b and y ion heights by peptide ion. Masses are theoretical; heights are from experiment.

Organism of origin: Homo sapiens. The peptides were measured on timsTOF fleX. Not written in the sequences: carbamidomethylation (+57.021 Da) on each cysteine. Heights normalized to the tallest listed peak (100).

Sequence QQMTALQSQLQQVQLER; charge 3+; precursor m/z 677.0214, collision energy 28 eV
```text
304.162 : 59 "y2"
388.165 : 53 "b3"
507.291 : 50 "y8++"
545.304 : 69 "y4"
560.250 : 100 "b5"
644.373 : 43 "y5"
673.334 : 61 "b6"
678.865 : 42 "y11++"
772.431 : 83 "y6"
801.392 : 27 "b7"
900.490 : 50 "y7"
1013.574 : 23 "y8"
1016.483 : 39 "b9"
1129.567 : 42 "b10"
1141.632 : 33 "y9"
```

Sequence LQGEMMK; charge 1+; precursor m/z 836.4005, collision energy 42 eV
```text
409.194 : 62 "y3"
428.214 : 81 "b4"
538.236 : 100 "y4"
559.254 : 91 "b5"
595.258 : 93 "y5"
690.295 : 88 "b6"
723.316 : 80 "y6"
```

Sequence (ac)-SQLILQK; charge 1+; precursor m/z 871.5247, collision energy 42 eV
```text
258.108 : 76 "b2"
371.193 : 72 "b3"
388.255 : 92 "y3"
484.277 : 100 "b4"
501.340 : 48 "y4"
597.361 : 17 "b5"
725.419 : 74 "b6"
742.482 : 63 "y6"
```

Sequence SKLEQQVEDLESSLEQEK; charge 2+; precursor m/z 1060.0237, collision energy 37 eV
```text
458.261 : 38 "b4"
714.378 : 23 "b6"
733.373 : 40 "y6"
813.446 : 100 "b7"
820.405 : 33 "y7"
1057.516 : 31 "b9"
1062.531 : 80 "y9"
1177.558 : 8 "y10"
1533.728 : 50 "y13"
```

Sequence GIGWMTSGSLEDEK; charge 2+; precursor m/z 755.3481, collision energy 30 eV
```text
276.155 : 65 "y2"
391.182 : 100 "y3"
414.214 : 82 "b4"
545.254 : 70 "b5"
633.309 : 81 "y5"
646.302 : 70 "b6"
720.341 : 63 "y6"
777.362 : 59 "y7"
790.355 : 75 "b8"
864.395 : 70 "y8"
965.442 : 73 "y9"
1096.483 : 75 "y10"
1234.541 : 39 "b12"
1339.583 : 13 "y12"
```

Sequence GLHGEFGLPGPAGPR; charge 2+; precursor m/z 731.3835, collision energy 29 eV
```text
308.172 : 35 "b3"
365.193 : 51 "b4"
494.236 : 79 "b5"
554.305 : 70 "y6"
641.304 : 100 "b6"
651.357 : 82 "y7"
698.326 : 48 "b7"
764.441 : 79 "y8"
811.410 : 85 "b8"
821.463 : 51 "y9"
965.484 : 9 "b10"
968.531 : 38 "y10"
1097.574 : 59 "y11"
1154.595 : 44 "y12"
```

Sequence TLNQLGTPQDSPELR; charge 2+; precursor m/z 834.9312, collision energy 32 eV
```text
288.203 : 24 "y2"
457.241 : 47 "b4"
514.298 : 56 "y4"
570.325 : 62 "b5"
601.330 : 53 "y5"
627.346 : 36 "b6"
716.357 : 23 "y6"
728.394 : 42 "b7"
844.416 : 10 "y7"
941.469 : 100 "y8"
953.505 : 13 "b9"
1042.516 : 24 "y9"
1068.532 : 19 "b10"
1099.538 : 56 "y10"
1155.564 : 23 "b11"
1212.622 : 21 "y11"
1252.617 : 9 "b12"
1340.680 : 13 "y12"
1454.723 : 7 "y13"
1494.743 : 13 "b14"
```

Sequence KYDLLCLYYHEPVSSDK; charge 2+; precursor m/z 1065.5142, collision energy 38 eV
```text
632.325 : 72 "y6"
633.361 : 100 "b5"
793.391 : 10 "b6"
906.475 : 28 "b7"
1069.539 : 10 "b8"
```

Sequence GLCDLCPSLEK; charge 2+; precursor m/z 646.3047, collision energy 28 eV
```text
331.143 : 70 "b3"
389.239 : 81 "y3"
446.170 : 100 "b4"
559.254 : 58 "b5"
573.324 : 47 "y5"
719.285 : 52 "b6"
733.355 : 49 "y6"
846.439 : 25 "y7"
961.466 : 56 "y8"
1016.454 : 51 "b9"
1121.497 : 39 "y9"
```

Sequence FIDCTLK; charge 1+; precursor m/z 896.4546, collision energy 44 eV
```text
521.275 : 73 "y4"
536.217 : 20 "b4"
636.302 : 100 "y5"
637.265 : 36 "b5"
749.386 : 33 "y6"
750.349 : 60 "b6"
```

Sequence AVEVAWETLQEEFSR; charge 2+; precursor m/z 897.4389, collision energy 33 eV
```text
300.155 : 100 "b3"
399.224 : 83 "b4"
409.219 : 54 "y3"
470.261 : 62 "b5"
538.262 : 44 "y4"
656.340 : 92 "b6"
667.305 : 28 "y5"
785.383 : 53 "b7"
795.363 : 75 "y6"
886.430 : 46 "b8"
908.447 : 34 "y7"
999.515 : 25 "b9"
1009.495 : 37 "y8"
1127.573 : 33 "b10"
1138.537 : 28 "y9"
1256.616 : 46 "b11"
1324.617 : 64 "y10"
1532.727 : 57 "b13"
```

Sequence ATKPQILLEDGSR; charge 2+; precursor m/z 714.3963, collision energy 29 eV
```text
319.172 : 100 "y3"
789.410 : 12 "y7"
902.494 : 84 "y8"
1109.620 : 94 "b10"
1127.605 : 58 "y10"
```

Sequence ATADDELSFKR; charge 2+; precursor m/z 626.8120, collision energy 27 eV
```text
450.282 : 67 "y3"
474.183 : 73 "b5"
537.314 : 91 "y4"
650.398 : 100 "y5"
779.441 : 54 "y6"
803.342 : 38 "b8"
894.468 : 43 "y7"
950.410 : 84 "b9"
1009.495 : 67 "y8"
1080.532 : 64 "y9"
```